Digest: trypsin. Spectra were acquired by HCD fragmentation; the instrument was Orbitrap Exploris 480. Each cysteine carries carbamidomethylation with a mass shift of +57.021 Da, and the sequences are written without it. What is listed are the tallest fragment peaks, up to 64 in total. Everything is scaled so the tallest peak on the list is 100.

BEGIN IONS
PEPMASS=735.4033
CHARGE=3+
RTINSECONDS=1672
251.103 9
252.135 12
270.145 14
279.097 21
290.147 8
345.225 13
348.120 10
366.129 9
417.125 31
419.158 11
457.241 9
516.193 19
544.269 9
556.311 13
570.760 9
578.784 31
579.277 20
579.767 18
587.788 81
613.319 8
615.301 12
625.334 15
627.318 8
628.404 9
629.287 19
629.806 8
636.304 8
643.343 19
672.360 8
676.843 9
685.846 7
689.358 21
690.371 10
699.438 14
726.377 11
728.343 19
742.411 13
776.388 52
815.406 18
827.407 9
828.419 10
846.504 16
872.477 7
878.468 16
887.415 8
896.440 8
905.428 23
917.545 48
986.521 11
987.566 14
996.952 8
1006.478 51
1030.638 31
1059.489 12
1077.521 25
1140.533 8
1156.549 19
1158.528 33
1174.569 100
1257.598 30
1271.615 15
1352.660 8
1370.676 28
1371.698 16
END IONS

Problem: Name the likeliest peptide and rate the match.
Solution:
1) LKVTSVAFALPATESTQDAVR | 99%

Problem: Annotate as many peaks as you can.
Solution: y3 (345.225), y6 (689.358), y7 (776.388), y8 (905.428), y9 (1006.478), y10 (1077.521), y11 (1174.569), y11++ (587.788), b6 (628.404), b7 (699.438), b8 (846.504), b9 (917.545), b10 (1030.638), y8-H2O (887.415), y11-H2O (1156.549), y11-H2O++ (578.784), y11-NH3++ (579.277), int. PAT-H2O (252.135), int. PAT (270.145), int. AFA (290.147)